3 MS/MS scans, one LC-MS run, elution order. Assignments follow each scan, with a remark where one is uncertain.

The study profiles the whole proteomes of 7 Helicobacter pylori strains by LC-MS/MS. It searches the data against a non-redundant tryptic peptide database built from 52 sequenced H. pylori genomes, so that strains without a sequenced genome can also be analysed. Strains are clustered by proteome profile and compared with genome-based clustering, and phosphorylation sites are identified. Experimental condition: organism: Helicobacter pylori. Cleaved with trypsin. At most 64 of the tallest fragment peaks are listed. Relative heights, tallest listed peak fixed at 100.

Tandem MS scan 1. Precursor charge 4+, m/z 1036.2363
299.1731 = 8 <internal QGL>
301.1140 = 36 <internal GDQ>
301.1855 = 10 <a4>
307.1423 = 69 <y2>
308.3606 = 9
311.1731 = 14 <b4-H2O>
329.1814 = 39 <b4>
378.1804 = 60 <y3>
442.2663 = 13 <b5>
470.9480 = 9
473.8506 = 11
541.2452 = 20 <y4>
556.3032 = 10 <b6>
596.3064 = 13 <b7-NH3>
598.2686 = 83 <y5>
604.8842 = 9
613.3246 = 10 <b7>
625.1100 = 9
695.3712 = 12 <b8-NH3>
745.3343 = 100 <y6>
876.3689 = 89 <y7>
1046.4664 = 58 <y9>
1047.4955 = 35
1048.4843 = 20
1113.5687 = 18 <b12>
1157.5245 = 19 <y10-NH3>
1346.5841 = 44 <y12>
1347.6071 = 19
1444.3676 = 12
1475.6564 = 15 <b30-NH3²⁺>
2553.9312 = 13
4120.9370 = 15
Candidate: SAAVLNGVGEQSP[+15.9949]DINQGVDREDGEIGAGDQGLMFGYAC[+57.0215]K as its M+1 isotope (highly likely, 90%)
Measured neutral mass: 4140.916 Da (M+1 peak)

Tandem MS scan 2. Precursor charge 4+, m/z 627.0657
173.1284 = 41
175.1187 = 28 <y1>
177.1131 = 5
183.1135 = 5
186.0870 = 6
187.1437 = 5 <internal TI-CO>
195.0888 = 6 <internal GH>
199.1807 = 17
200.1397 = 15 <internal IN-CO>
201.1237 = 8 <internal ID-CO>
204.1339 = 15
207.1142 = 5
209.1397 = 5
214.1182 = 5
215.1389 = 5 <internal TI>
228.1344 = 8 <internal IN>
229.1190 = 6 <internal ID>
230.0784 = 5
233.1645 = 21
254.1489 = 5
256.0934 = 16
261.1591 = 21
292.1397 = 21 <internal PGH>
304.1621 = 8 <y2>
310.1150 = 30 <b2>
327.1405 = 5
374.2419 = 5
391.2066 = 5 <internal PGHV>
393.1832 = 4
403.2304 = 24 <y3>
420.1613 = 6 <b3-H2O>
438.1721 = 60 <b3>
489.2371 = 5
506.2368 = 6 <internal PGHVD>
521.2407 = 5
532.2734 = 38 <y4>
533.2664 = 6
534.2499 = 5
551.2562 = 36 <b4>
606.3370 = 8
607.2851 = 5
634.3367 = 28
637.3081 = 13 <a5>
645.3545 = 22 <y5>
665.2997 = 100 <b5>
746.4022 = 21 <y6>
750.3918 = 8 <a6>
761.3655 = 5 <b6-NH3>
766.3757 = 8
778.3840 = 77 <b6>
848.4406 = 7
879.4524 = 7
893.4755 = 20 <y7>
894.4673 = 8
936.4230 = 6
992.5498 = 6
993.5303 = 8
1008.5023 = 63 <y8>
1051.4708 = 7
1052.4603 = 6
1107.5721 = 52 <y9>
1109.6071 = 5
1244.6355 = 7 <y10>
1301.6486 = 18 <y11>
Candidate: [+57.0215]-DHQINLIDTPGHVDFTIEVER (more likely than not, 65%) / DH[+57.0215]QINLIDTPGHVDFTIEVER (less likely, 10%)
The peaks do not settle the modification site.
Measured neutral mass: 2504.234 Da

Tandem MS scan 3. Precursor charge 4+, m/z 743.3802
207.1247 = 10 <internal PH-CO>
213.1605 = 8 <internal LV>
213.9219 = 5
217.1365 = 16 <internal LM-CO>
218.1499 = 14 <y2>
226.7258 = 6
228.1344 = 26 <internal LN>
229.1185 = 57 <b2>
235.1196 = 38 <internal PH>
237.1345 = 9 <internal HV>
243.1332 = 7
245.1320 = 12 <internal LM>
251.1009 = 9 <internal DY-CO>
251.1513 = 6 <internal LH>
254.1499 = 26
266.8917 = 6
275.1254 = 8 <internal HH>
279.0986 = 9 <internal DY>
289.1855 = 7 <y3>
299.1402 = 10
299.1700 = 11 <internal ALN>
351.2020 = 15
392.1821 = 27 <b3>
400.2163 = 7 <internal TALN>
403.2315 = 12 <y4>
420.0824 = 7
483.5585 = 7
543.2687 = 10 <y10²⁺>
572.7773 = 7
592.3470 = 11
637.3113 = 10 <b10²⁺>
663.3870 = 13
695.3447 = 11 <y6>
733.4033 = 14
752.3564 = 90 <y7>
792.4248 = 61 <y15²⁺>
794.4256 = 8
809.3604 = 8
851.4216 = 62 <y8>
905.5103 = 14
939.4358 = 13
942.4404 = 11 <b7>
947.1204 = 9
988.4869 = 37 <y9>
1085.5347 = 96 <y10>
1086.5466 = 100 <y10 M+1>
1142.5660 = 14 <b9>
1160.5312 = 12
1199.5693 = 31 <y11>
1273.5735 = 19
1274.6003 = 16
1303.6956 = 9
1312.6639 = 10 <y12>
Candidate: IDYYLHHSLMLVTALNPHVGYENAAK as its M+1 isotope (almost certain, 99%)
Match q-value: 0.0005
Measured neutral mass: 2969.492 Da (M+1 peak)